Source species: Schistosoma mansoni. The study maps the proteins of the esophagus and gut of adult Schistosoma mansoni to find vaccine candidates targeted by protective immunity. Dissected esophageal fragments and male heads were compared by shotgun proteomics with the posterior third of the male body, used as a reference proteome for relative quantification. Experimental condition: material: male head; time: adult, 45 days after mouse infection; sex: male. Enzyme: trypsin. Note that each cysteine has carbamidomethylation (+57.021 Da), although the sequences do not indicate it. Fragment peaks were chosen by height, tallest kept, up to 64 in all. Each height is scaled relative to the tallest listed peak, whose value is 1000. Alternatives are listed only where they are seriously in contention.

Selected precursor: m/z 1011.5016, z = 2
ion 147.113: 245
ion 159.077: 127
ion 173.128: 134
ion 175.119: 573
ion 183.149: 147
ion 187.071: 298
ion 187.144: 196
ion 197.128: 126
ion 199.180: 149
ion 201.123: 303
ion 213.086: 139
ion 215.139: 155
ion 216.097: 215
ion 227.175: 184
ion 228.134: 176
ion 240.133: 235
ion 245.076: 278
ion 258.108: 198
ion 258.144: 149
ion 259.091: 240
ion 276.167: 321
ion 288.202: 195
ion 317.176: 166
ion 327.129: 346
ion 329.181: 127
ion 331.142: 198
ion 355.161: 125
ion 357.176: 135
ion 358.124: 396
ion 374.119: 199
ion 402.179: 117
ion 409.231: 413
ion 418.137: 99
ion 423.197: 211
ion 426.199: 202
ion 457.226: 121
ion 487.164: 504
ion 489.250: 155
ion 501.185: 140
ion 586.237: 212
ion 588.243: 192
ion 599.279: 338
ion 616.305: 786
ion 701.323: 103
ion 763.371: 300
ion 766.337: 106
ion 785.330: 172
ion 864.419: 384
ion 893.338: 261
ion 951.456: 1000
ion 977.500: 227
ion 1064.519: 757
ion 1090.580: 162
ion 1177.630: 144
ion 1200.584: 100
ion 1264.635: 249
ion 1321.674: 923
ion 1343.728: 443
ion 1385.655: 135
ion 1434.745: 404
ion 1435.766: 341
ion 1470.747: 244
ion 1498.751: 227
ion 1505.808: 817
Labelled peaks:
a2 159.077
internal SL-CO 173.128
y1 175.119
b2 187.071
internal LI-CO 199.180
internal SL 201.123
internal LI 227.175
internal LGS-H2O 240.133
b3 258.108
internal LGS 258.144
y2 276.167
internal ALGS 329.181
internal ACV 331.142
internal AACV 402.179
b4 418.137
b6 588.243
y5-NH3 599.279
y5 616.305
b7 701.323
y6 763.371
y7 864.419
y8 951.456
y9 1064.519
y10 1177.630
y11 1264.635
y12 1321.674
y13 1434.745
y14 1505.808
Putative peptide: DAACVALGSLISTFPNETR
Conf.: 0.99
Modifications: only the fixed ones
Calculated mass: 2020.9888 Da
Cleavages seen: 15 of 18
Protein match: HEAT repeat protein (G4LVD2)
Protein's organism: Schistosoma mansoni